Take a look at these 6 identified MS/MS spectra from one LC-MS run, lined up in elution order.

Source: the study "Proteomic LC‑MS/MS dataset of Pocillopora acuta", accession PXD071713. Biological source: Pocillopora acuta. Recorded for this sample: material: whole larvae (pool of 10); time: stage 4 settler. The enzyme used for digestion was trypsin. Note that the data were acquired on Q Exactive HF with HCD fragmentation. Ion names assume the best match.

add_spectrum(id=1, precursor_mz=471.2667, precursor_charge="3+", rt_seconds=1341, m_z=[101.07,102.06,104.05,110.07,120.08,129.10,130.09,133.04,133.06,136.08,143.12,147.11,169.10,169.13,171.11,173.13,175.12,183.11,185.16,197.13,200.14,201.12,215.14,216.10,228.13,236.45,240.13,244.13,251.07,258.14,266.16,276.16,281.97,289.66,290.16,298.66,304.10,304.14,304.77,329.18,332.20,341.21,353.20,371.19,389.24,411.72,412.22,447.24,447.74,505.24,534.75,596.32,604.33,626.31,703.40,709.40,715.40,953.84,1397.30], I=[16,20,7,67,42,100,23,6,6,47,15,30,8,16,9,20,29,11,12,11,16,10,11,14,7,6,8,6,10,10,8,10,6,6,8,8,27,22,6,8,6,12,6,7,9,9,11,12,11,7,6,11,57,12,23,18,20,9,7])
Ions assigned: 147.11 -> y1 +K; 276.16 -> y2 +E; 389.24 -> y3 +I; 604.33 -> y5 +SQ; 703.40 -> y6 +V; 266.16 -> b2 +KH; 596.32 -> b6; 298.66 -> b6++; 709.40 -> b7 +L; 129.10 -> y1-H2O; 130.09 -> y1-NH3; 258.14 -> y2-H2O; 289.66 -> b6-H2O++; 244.13 -> int GVS; 329.18 -> int SQI; 371.19 -> int QIE; 101.07 -> imm. Q; 102.06 -> imm. E; 110.07 -> imm. H
Hits:
1. KHGVSSLVSQIEK [99%]
Modifications: none
Calculated monoisotopic mass: 1410.7831 Da
Mass error: -3.4 ppm
Matched intensity: 46%
Bonds covered: 7 of 12
Residues the ladder does not order: K1-H2, G3-S6, S9-Q10

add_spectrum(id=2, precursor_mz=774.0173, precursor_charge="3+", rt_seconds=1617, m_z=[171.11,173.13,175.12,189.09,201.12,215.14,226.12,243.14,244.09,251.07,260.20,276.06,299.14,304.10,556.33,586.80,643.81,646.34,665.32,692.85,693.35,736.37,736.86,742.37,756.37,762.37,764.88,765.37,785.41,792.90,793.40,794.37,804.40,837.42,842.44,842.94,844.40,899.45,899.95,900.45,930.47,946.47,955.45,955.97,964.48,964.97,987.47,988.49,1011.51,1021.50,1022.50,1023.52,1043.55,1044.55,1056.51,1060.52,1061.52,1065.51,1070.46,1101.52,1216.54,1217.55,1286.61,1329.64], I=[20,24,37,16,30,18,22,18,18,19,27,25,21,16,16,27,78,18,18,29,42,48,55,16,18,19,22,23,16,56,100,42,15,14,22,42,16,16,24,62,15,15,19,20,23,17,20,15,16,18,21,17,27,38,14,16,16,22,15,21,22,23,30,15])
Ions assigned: 260.20 -> y2 +IK; 646.34 -> y6; 793.40 -> y7 +F; 930.47 -> y8 +H; 987.47 -> y9 +G; 1101.52 -> y10 +N; 1216.54 -> y11 +D; 1329.64 -> y12 +I; 665.32 -> y12++; 171.11 -> b2 +AV; 794.37 -> y14-NH3++; 1217.55 -> y11 iso1
Hits:
1. AVC[+57.0215]DNGVQM[+15.9949]IDNGHFAADEIK [90%]
Modifications: carbamidomethylation on C3 and oxidation on M9
Calculated monoisotopic mass: 2319.0260 Da
Mass error: +1.8 ppm
Matched intensity: 21%
Bonds covered: 9 of 20
Residues the ladder does not order: A1-V2, C3-M9, A16-E19, I20-K21

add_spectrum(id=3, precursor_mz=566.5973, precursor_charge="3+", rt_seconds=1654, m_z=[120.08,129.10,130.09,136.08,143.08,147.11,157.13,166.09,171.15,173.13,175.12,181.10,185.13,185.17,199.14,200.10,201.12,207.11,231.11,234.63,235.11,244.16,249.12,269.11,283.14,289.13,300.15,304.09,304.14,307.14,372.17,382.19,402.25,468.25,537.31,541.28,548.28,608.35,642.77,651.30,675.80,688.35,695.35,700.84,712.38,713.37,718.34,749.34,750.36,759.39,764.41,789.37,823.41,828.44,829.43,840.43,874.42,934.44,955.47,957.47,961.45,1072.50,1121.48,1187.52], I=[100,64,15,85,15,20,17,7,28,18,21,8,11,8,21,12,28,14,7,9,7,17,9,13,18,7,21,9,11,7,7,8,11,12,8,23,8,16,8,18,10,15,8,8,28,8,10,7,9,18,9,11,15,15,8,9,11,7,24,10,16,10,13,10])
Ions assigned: 147.11 -> y1 +K; 537.31 -> y4 +AYR; 608.35 -> y5 +A; 828.44 -> y7 +GY; 957.47 -> y8 +E; 1072.50 -> y9 +D; 1187.52 -> y10 +D; 675.80 -> y11++ +Y; 749.34 -> y12++ +F; 201.12 -> b2 +LS; 129.10 -> y1-H2O; 130.09 -> y1-NH3; 173.13 -> a2; 120.08 -> imm. F; 136.08 -> imm. Y
Hits:
1. LSFYDDEGYAAYRK [99%]
Modifications: none
Calculated monoisotopic mass: 1696.7733 Da
Mass error: -1.9 ppm
Matched intensity: 40%
Bonds covered: 9 of 13
Residues the ladder does not order: L1-S2, G8-Y9, A11-R13

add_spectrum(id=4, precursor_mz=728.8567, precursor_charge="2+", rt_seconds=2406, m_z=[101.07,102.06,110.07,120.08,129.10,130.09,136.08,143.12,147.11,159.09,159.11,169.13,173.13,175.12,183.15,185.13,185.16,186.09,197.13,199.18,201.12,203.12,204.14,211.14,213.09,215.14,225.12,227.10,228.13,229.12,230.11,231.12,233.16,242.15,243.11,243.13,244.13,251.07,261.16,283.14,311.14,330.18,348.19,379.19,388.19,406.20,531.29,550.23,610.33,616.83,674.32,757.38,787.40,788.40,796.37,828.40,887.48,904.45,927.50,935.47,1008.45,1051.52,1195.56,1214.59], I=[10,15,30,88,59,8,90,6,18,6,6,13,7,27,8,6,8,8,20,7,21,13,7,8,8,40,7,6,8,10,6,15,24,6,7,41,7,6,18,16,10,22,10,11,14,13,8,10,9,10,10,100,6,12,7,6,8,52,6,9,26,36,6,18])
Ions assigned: 175.12 -> y1 +R; 531.29 -> y4 +NIE; 757.38 -> y6 +PE; 379.19 -> y6++; 904.45 -> y7 +F; 1051.52 -> y8 +F; 1214.59 -> y9 +Y; 243.13 -> b2 +EL; 406.20 -> b3 +Y; 225.12 -> b2-H2O; 388.19 -> b3-H2O; 102.06 -> a1; 215.14 -> a2; 227.10 -> int PE; 228.13 -> int NI; 283.14 -> int YF-CO; 311.14 -> int YF; 120.08 -> imm. F; 136.08 -> imm. Y
Hits:
1. ELYFFPENIER [99%]
Modifications: none
Calculated monoisotopic mass: 1455.7034 Da
Mass error: -3.1 ppm
Matched intensity: 53%
Bonds covered: 6 of 10
Residues the ladder does not order: E1-L2, P6-E7, N8-E10

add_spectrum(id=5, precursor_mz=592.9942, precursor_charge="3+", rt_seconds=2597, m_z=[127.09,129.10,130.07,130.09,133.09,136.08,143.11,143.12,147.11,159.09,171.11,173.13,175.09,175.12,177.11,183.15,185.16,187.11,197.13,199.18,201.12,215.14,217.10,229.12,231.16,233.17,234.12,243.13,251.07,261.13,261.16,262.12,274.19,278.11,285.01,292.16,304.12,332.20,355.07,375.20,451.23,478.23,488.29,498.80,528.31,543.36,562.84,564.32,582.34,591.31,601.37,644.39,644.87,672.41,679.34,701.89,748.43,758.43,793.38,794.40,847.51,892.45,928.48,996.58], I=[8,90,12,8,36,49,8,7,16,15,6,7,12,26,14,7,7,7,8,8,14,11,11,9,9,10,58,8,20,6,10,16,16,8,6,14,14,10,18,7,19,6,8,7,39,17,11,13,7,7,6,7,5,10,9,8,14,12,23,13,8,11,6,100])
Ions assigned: 175.12 -> y1 +R; 543.36 -> y5; 672.41 -> y6 +E; 996.58 -> y9 +PNL; 498.80 -> y9++; 562.84 -> y10++ +K; 701.89 -> y12++ +DY; 758.43 -> y13++ +L; 262.12 -> b2 +NF; 375.20 -> b3 +L; 234.12 -> a2; 136.08 -> imm. Y
Hits:
1. NFLDYKPNLEALLAR [99%]
Modifications: none
Calculated monoisotopic mass: 1775.9570 Da
Mass error: +2.1 ppm
Matched intensity: 32%
Bonds covered: 7 of 14
Residues the ladder does not order: N1-F2, D4-Y5, P7-L9, A11-A14

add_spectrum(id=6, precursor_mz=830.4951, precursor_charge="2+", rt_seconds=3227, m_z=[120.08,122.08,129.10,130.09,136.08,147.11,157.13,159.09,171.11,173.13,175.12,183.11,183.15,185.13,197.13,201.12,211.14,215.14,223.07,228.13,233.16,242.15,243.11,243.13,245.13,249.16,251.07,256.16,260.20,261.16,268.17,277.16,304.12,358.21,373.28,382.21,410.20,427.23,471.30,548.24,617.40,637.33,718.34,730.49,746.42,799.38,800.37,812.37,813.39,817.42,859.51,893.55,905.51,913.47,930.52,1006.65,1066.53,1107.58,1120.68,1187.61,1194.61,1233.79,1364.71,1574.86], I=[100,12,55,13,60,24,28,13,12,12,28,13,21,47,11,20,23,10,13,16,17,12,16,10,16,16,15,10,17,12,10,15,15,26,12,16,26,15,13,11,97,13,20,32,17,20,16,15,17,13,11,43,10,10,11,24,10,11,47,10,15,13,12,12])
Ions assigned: 147.11 -> y1 +K; 260.20 -> y2 +L; 373.28 -> y3 +L; 617.40 -> y5 +PF; 730.49 -> y6 +L; 893.55 -> y7 +Y; 1006.65 -> y8 +L; 1120.68 -> y9 +N; 185.13 -> b2 +IA; 256.16 -> b3 +A; 427.23 -> b5 +GN; 930.52 -> b9; 129.10 -> y1-H2O; 130.09 -> y1-NH3; 410.20 -> b5-NH3; 637.33 -> b7-NH3; 913.47 -> b9-NH3; 157.13 -> a2; 183.15 -> int LP-CO; 211.14 -> int LP; 228.13 -> int NL; 233.16 -> int FL-CO; 243.11 -> int AGN; 245.13 -> int PF; 249.16 -> int LY-CO; 261.16 -> int FL; 277.16 -> int LY; 358.21 -> int LPF; 471.30 -> int LPFL; 120.08 -> imm. F; 136.08 -> imm. Y
Hits:
1. IAAGNLNLYLPFLLK [99%]
Modifications: none
Calculated monoisotopic mass: 1658.9760 Da
Mass error: -0.2 ppm
Matched intensity: 66%
Bonds covered: 11 of 14
Residues the ladder does not order: I1-A2, G4-N5, P11-F12